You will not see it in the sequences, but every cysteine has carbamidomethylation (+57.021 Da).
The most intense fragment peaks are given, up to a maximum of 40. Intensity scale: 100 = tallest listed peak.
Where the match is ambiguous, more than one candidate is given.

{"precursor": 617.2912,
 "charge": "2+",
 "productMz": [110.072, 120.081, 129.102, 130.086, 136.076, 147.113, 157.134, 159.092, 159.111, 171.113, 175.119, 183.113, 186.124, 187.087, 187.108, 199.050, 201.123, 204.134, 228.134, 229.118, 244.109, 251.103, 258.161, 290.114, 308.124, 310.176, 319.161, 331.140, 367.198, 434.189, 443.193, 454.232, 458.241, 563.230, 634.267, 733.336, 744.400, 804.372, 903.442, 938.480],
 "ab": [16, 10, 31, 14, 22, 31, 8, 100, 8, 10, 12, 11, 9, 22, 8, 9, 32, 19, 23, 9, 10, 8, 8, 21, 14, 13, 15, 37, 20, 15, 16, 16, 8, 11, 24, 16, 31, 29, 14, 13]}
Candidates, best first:
  SGWVAVAEDDGK	99%
PTMs: none | Monoisotopic mass: 1232.5673 Da | Intensity explained: 53% | Bond coverage: 9 of 11
Annotation:
- y1, 147.113
- y2, 204.134
- y3, 319.161
- y4, 434.189
- y5, 563.230
- y6, 634.267
- y7, 733.336
- y8, 804.372
- y9, 903.442
- b3, 331.140
- y1-H2O, 129.102
- y1-NH3, 130.086
- y2-H2O, 186.124
- y2-NH3, 187.108
- internal-VA, 171.113
- internal-GW, 244.109
- imm(W), 159.092

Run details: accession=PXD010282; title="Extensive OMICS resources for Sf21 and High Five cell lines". Organisms in this study: Spodoptera frugiperda and Trichoplusia ni. Sample details: strain: Sf21; material: cells; extract: tryptic peptides, high pH reversed-phase prefractionated; method: MaxQuant Andromeda peak list, HCD FTMS. The protease used was trypsin. The software merged each recognised isotope cluster into one peak at charge 1.